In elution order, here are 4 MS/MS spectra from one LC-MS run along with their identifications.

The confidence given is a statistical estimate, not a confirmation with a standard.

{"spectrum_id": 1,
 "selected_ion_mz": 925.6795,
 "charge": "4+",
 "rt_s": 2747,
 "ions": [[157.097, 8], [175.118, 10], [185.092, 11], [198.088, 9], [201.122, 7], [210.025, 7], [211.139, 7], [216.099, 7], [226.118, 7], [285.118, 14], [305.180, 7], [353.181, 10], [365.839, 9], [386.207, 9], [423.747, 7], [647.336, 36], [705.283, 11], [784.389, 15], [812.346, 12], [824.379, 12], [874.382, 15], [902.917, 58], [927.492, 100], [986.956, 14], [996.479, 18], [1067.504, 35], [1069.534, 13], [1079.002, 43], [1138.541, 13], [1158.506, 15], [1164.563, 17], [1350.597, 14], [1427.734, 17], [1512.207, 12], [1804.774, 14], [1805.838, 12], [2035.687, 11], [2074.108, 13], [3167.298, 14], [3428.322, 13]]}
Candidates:
* SQSLC[Carbamidomethyl]EPAPLSGASASPSPAPPAC[Carbamidomethyl]SQPAPDHPSSAASK (prob. 90%)
Backbone bonds with an ion: 11 of 37
Peaks accounted for: 157.097 is internal SP-CO; 185.092 is internal SP; 198.088 is b2-H2O; 201.122 is internal SL; 216.099 is b2; 226.118 is internal QP; 285.118 is b3-H2O; 305.180 is y3; 353.181 is internal PSPA; 647.336 is y7; 705.283 is b6; 784.389 is y8; 902.917 is y18++; 986.956 is y20++; 996.479 is y10; 1067.504 is y11; 1079.002 is y22++; 1164.563 is y12

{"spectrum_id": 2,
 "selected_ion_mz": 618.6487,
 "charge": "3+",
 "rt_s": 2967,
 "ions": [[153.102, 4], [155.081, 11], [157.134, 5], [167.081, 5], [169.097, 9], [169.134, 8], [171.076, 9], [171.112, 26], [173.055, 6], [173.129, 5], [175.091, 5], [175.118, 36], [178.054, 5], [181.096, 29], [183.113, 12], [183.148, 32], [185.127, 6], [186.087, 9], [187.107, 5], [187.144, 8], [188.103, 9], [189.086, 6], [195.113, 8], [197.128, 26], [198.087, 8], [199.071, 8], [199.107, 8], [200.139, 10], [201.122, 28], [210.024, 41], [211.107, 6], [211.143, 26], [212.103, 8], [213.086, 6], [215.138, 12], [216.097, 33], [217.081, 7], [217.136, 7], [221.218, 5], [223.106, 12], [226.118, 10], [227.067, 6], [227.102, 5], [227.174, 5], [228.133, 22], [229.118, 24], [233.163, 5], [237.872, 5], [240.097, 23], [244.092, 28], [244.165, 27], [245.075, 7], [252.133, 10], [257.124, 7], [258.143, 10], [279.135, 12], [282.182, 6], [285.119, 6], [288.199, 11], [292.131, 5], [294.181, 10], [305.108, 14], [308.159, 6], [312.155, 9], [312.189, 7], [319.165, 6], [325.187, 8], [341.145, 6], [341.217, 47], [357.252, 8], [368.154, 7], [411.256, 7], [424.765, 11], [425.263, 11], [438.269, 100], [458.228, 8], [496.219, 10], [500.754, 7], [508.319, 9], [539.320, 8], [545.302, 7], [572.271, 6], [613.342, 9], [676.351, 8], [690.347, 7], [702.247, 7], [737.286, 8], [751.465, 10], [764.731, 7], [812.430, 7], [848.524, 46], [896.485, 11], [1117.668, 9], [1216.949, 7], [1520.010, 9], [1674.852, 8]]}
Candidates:
* NTSSSMEPTAPLVTPPPK (prob. 90%)
Backbone bonds with an ion: 8 of 17
Peaks accounted for: 171.112 is y3++; 188.103 is a2; 198.087 is b2-H2O; 199.071 is b2-NH3; 216.097 is b2; 244.165 is y2; 282.182 is internal APL; 285.119 is b3-H2O; 341.217 is y3; 411.256 is internal PLVT; 424.765 is y8++; 425.263 is y8++ iso1; 438.269 is y4; 539.320 is y5; 737.286 is b7; 751.465 is y7; 848.524 is y8; 1117.668 is y11

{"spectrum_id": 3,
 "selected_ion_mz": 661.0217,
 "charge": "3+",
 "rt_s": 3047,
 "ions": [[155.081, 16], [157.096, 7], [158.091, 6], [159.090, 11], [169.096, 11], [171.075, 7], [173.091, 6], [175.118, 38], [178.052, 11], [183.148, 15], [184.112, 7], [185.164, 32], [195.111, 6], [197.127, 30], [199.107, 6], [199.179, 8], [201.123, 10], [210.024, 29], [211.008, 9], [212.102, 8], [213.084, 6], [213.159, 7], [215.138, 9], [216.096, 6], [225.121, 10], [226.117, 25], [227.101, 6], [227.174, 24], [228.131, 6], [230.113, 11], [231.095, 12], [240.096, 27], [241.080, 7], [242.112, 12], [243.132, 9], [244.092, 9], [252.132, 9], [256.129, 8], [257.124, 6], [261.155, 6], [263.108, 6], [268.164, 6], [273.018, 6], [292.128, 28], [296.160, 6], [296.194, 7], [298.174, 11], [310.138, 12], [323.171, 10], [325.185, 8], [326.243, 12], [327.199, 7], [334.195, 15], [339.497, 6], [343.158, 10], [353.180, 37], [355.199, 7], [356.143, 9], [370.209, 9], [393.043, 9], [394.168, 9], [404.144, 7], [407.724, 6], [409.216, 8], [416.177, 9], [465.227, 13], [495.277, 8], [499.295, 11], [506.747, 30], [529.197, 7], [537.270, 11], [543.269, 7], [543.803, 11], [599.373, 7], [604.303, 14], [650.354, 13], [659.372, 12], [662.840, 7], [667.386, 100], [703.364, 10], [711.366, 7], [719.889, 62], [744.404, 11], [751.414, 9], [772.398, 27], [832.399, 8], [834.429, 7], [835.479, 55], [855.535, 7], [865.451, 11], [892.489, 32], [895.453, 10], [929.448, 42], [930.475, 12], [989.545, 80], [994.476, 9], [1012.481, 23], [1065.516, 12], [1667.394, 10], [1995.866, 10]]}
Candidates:
* TSGPLSPPTGPPGPAPAGPAVR (prob. 90%)
Backbone bonds with an ion: 9 of 21
Peaks accounted for: 158.091 is y1-NH3; 171.075 is b2-H2O; 175.118 is y1; 226.117 is internal GPA; 242.112 is internal SGP; 252.132 is internal GPP; 256.129 is internal PTG; 268.164 is internal GPL; 296.160 is internal PPT; 298.174 is internal PLS; 323.171 is internal PGPA; 325.185 is internal GPAV; 334.195 is y7++; 343.158 is b4; 353.180 is internal PPTG; 495.277 is y11++; 499.295 is y5; 543.269 is b6; 543.803 is y12++; 650.354 is y7-NH3; 667.386 is y7; 719.889 is y16++; 835.479 is y9; 892.489 is y10; 895.453 is b10; 989.545 is y11

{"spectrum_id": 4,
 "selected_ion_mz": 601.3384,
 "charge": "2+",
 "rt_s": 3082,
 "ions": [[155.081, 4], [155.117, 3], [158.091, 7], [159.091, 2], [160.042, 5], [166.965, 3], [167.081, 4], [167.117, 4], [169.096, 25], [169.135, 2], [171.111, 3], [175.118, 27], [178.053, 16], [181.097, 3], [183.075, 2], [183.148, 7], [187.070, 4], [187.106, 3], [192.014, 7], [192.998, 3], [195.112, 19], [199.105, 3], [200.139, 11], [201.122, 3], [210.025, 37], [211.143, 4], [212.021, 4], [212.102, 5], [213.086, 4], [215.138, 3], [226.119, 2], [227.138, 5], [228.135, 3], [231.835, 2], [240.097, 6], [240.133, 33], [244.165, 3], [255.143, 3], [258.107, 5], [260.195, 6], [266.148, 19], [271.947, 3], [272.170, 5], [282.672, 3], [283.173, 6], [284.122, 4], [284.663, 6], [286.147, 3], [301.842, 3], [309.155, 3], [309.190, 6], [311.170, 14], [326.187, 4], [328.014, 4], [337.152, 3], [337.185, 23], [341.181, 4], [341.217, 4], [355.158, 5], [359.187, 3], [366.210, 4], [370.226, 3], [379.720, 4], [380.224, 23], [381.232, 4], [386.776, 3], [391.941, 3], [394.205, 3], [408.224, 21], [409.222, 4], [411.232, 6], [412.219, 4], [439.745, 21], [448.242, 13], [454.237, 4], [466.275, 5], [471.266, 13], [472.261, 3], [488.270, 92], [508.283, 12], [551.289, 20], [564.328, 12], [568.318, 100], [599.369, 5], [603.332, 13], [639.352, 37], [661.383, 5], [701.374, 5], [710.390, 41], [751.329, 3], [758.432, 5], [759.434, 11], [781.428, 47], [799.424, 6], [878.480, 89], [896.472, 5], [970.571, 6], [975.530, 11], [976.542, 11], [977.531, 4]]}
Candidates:
* [Acetyl]-ALPPAAAPPAGAR (prob. 99%)
Backbone bonds with an ion: 8 of 12
Peaks accounted for: 158.091 is y1-NH3; 167.117 is internal PP-CO; 169.096 is internal PA; 175.118 is y1; 183.148 is internal LP-CO; 195.112 is internal PP; 211.143 is internal LP; 226.119 is internal PAG; 227.138 is b2; 240.133 is internal PAA; 266.148 is internal PPA; 284.663 is y6++; 286.147 is y3-NH3; 311.170 is internal PAAA; 337.185 is internal PPAA; 394.205 is internal PPAGA; 408.224 is internal PPAAA; 439.745 is y10++; 454.237 is y5-NH3; 471.266 is y5; 488.270 is y11++; 551.289 is y6-NH3; 568.318 is y6; 639.352 is y7; 710.390 is y8; 781.428 is y9; 878.480 is y10; 975.530 is y11; 976.542 is y11 iso1

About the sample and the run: Organism(s): Homo sapiens. HEK-293 cell proteins digested for shotgun proteomics, peptides fractionated, analysed by LC-MS/MS on a Q Exactive at high resolution. Experimental condition: strain: HEK-293; material: cells; method: Q Exactive shotgun LC-MS/MS. The protein sample was treated with trypsin for digestion. Fragmentation = HCD.